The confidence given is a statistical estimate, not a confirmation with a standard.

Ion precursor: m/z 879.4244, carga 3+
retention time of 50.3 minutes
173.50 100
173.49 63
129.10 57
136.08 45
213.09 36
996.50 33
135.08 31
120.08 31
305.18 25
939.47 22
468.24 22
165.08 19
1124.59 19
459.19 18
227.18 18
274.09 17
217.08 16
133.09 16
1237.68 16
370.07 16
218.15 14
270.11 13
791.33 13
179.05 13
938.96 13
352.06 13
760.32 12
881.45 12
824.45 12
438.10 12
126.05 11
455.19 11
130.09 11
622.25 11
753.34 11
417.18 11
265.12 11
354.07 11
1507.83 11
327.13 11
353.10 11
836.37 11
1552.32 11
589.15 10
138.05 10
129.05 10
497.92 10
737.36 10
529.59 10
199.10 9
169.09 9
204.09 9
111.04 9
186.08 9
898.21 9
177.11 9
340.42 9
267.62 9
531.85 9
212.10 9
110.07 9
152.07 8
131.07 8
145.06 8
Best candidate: FGPDNQTPDYTYLKGDITAAYSAK - high, 90%
Modifications: none | Chemical formula: C119H174N28O40 | Cleavages seen: 10 of 23 | Observed mass: 2635.251 Da | Order not fixed by the main ion series: F1-D4, N5-T7, P8-Y12, I17-A20, A23-K24
What each peak is:
imm. F	120.08
y1-H2O	129.10
y1-NH3	130.09
imm. Y	136.08
y2	218.15
internal-GPD	270.11
y3	305.18
internal-PDN	327.13
b4	417.18
internal-PDNQ	455.19
y4	468.24
internal-PDYTYL	753.34
b7	760.32
y8	824.45
y16-H2O 2+	881.45
y17 2+	938.96
y9	939.47
y10	996.50
y11	1124.59
y12	1237.68

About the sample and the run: The proteins were cleaved with trypsin. MS instrument: Orbitrap Fusion | fragmentation: HCD.